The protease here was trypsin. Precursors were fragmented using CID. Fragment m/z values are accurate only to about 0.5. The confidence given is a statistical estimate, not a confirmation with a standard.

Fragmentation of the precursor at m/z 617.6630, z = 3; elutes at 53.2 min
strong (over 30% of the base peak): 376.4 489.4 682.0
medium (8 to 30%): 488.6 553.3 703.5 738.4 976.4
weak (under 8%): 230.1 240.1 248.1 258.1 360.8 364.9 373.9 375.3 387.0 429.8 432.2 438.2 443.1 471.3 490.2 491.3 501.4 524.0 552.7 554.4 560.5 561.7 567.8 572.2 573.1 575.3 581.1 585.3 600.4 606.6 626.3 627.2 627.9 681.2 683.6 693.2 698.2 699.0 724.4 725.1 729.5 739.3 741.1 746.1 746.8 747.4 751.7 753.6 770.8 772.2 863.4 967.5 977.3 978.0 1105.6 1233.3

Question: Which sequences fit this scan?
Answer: [TMT6plex]-DQVMC[Carbamidomethyl]IEQEIK[TMT6plex] (99%)

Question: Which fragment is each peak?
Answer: 376.4 is y1, 489.4 is y2, 373.9 is y4(2+), 572.2 is b3, 703.5 is b4, 863.4 is b5, 432.2 is b5(2+), 976.4 is b6, 488.6 is b6(2+), 1105.6 is b7, 553.3 is b7(2+), 682.0 is b9(2+), 738.4 is b10(2+), 600.4 is y3-H2O, 573.1 is b3 13C, 977.3 is b6 13C